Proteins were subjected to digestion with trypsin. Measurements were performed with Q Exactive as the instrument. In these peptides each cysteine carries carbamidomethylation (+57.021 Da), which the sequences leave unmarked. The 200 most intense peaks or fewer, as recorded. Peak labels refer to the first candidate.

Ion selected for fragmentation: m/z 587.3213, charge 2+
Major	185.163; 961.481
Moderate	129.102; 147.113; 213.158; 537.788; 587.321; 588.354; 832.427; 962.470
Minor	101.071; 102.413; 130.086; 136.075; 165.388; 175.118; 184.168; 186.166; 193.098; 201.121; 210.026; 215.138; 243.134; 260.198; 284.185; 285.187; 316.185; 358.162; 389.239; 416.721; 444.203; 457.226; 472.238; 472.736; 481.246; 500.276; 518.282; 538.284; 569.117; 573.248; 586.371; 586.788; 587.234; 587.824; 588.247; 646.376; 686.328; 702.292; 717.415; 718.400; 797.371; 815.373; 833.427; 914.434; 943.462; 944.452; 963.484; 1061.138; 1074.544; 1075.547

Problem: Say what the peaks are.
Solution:
m/z 147.113: y1 +K
m/z 260.198: y2 +I
m/z 389.239: y3 +E
m/z 518.282: y4 +E
m/z 646.376: y5 +K
m/z 717.415: y6 +A
m/z 832.427: y7 +D
m/z 416.721: y7++
m/z 961.481: y8 +E
m/z 481.246: y8++
m/z 537.788: y9++ +I
m/z 213.158: b2 +VI
m/z 457.226: b4 +ED
m/z 914.434: b8
m/z 129.102: y1-H2O
m/z 130.086: y1-NH3
m/z 500.276: y4-H2O
m/z 943.462: y8-H2O
m/z 944.452: y8-NH3
m/z 472.238: y8-H2O++
m/z 185.163: a2
m/z 587.321: parent++
m/z 215.138: internal-IE-CO
m/z 243.134: internal-IE
m/z 358.162: internal-IED
m/z 186.166: a2 M+1
m/z 472.736: y8-H2O++ M+1
m/z 538.284: y9++ M+1
m/z 587.824: parent++ M+1
m/z 833.427: y7 M+1

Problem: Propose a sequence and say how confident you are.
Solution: VIEDAKEEIK
ID confidence: very strong

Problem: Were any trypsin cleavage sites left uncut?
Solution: 1 found, after K6.

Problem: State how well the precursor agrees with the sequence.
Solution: A theoretical m/z of 587.3217 puts the error at -0.7 ppm.

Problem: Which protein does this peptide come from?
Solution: Pyruvate dehydrogenase E1 component subunit alpha (pdhA, P21881), residues 320 to 329.